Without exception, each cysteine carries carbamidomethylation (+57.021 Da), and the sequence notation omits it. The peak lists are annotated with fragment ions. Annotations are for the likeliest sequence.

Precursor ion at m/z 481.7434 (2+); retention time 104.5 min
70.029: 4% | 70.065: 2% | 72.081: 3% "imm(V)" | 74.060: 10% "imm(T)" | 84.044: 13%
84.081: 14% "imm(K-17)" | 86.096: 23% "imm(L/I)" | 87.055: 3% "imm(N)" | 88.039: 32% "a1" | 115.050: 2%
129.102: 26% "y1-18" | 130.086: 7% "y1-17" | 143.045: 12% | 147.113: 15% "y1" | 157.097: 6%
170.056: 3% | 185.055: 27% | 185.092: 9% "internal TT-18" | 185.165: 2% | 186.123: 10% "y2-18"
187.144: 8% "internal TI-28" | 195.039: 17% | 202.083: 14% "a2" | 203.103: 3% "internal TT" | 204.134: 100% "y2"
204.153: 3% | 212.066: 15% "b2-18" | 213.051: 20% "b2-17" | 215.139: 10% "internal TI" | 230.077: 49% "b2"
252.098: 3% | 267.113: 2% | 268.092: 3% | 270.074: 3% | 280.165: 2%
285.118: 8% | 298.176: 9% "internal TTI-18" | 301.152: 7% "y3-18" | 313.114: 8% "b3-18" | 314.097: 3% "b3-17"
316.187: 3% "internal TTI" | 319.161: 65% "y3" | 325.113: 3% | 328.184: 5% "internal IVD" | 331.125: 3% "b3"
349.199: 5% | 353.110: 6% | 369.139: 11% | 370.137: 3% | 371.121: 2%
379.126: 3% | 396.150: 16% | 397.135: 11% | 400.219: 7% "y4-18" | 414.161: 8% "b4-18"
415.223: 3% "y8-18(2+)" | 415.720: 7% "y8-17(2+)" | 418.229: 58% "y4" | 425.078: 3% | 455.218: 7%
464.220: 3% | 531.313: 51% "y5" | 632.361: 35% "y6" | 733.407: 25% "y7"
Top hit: DNTTIVDGK [almost certain]
Modifications: none; Theoretical neutral mass: 961.4716 Da; Precursor error: +0.6 ppm; Matched intensity: 78%; Backbone bonds with an ion: 7 of 8; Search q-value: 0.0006

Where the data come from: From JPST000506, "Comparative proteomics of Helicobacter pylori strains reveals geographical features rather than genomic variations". Sample details: organism: Helicobacter pylori. Proteins were proteolysed with trypsin.